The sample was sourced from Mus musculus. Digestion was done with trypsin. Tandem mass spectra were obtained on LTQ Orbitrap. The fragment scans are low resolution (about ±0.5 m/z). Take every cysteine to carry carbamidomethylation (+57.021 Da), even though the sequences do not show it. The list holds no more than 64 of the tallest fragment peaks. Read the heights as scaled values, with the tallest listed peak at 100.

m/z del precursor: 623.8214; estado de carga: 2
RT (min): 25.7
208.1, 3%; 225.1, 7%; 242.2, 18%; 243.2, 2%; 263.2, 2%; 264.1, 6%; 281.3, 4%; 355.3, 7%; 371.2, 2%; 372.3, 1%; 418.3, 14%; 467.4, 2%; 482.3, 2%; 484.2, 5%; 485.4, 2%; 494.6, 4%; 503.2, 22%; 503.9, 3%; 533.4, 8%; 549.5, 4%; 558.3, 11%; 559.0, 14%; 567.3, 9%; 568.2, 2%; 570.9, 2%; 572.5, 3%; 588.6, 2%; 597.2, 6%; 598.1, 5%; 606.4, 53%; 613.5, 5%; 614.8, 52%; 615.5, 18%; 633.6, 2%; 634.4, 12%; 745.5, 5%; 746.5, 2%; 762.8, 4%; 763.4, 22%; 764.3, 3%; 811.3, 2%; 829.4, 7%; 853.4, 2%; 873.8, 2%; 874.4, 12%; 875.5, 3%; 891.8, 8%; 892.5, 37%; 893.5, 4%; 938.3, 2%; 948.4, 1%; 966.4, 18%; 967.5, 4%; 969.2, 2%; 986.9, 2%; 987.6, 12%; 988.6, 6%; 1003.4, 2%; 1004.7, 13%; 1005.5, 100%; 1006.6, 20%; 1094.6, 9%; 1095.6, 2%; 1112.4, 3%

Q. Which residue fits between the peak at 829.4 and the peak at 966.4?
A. The match is histidine (H): gap 137.0, residue mass 137.1.

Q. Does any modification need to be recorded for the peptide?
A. Yes, specifically a heavy SILAC label on K10.

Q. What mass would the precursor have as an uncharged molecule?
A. It is 1245.628 Da, since (m/z − 1.00728) × 2 gives that value.

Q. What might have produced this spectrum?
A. LQLEETDHQK[Label:13C(6)] - firm

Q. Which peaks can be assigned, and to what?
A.
- y_2, 281.3
- y_3, 418.3
- y_4, 533.4
- y_5, 634.4
- y_6, 763.4
- y_7, 892.5
- y_8, 1005.5
- y_8(2+), 503.2
- y_9(2+), 567.3
- b_2, 242.2
- b_3, 355.3
- b_4, 484.2
- b_7, 829.4
- b_8, 966.4
- b_9, 1094.6
- y_2-18, 263.2
- y_2-17, 264.1
- y_6-18, 745.5
- y_7-18, 874.4
- y_8-18, 987.6
- b_2-17, 225.1
- b_8-18, 948.4
- precursor-18(2+), 614.8
- b_4 iso1, 485.4
- y_6 iso1, 764.3
- y_7 iso1, 893.5
- b_8 iso1, 967.5
- y_8 iso1, 1006.6
- b_9 iso1, 1095.6

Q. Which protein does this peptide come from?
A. Plectin (Plec, Q9QXS1), residues 2338 to 2347.

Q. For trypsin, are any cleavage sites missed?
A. No missed sites.